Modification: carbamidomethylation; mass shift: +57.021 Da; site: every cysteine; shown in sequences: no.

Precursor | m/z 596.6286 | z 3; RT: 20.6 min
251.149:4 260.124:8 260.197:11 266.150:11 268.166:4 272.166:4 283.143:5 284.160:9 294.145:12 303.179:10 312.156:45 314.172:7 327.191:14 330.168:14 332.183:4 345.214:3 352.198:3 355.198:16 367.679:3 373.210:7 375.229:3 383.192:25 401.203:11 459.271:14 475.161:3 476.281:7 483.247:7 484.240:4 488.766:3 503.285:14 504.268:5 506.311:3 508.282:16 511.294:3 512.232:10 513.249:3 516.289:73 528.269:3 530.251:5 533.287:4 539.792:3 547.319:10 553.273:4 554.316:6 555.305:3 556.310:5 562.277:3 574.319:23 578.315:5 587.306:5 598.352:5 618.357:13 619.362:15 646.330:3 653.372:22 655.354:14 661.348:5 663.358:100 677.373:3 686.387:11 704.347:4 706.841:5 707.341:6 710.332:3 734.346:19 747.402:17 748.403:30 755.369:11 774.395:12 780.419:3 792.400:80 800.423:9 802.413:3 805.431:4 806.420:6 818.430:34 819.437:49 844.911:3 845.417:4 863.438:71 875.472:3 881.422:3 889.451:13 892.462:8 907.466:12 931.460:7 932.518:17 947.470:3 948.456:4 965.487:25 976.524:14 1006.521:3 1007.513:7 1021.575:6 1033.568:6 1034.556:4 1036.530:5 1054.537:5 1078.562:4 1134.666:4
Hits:
#1 VGVLHGEGGTFCAGADLK | 90%
PTMs: only the fixed ones; Elemental formula: C77H122N22O25S; Calculated monoisotopic mass: 1786.8672 Da; Mass error: -1.8 ppm; Intensity explained: 12%; Bond coverage: 10 of 17; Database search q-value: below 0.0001; Observed mass: 1786.864 Da
Interpreted peaks:
260.197,y2
367.679,y7++
375.229,y3
503.285,y5
506.311,b5
556.310,y6-H2O
574.319,y6
707.341,b15++
710.332,y14++
734.346,y7
806.420,b9
844.911,y17++
845.417,y17++ 13C
881.422,y8
889.451,b10-H2O
907.466,b10
1036.530,b11-H2O
1054.537,b11
Probably mixed in: ESLAEFGGVQR [z=2] - y2 303.179, b3 330.168, b4 401.203, y4 459.271, y5 516.289, b5 530.251, y6 663.358, y7 792.400, y8 863.438, y9 976.524

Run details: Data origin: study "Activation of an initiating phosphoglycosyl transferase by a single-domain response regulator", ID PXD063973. The sample was obtained from Myxococcus xanthus DK 1622. Recorded for this sample: strain: DK1622 background; material: cells. Proteins were digested with trypsin. Mass spectrometer Orbitrap Exploris 480, fragmentation HCD.